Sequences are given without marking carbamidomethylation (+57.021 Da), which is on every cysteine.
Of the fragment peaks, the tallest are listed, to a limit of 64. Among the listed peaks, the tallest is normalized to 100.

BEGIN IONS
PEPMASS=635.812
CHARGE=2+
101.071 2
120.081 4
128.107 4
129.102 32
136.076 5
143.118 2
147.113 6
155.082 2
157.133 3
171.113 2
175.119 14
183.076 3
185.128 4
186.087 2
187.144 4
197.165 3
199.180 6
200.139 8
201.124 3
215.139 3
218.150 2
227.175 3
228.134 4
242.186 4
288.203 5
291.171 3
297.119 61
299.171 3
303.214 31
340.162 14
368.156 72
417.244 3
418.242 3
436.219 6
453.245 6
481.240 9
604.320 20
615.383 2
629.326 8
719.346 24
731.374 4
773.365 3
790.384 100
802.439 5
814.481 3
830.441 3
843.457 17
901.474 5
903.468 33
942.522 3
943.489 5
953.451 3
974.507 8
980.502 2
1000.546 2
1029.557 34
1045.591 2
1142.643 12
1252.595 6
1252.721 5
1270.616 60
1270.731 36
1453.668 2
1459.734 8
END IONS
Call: [Gln->pyro-Glu]-QANAIADWDKR
Conf.: confident
Could also be: -
Mods: cyclisation to pyroglutamate on the N-terminus; Monoisotopic mass: 1269.6102 Da; Matched intensity: 63%; Bonds covered: 9 of 10; Observed mass: 1269.609 Da; Order not shown by the fragments: Q1-A2
Fragment matches:
101.071 imm. Q
155.082 a2
157.133 int AI-CO
175.119 y1
183.076 b2
185.128 int AI
186.087 int AN
297.119 b3
299.171 int NAI
303.214 y2
340.162 a4
368.156 b4
418.242 y3
453.245 a5
481.240 b5
604.320 y4
719.346 y5
790.384 y6
903.468 y7
974.507 y8
1270.616 p

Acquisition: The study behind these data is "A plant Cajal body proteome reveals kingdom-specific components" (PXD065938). In terms of species, the sample is from Nicotiana benthamiana. The sample: material: leaf nuclear fractions and isolated Cajal bodies; extract: fluorescence-activated sorted nuclei and particles, crosslink reversed; method: label-free, Orbitrap Exploris 480, top20 HCD; pooled peak list. For digestion, trypsin was used. Note that fragments of known charge are reported as if singly charged.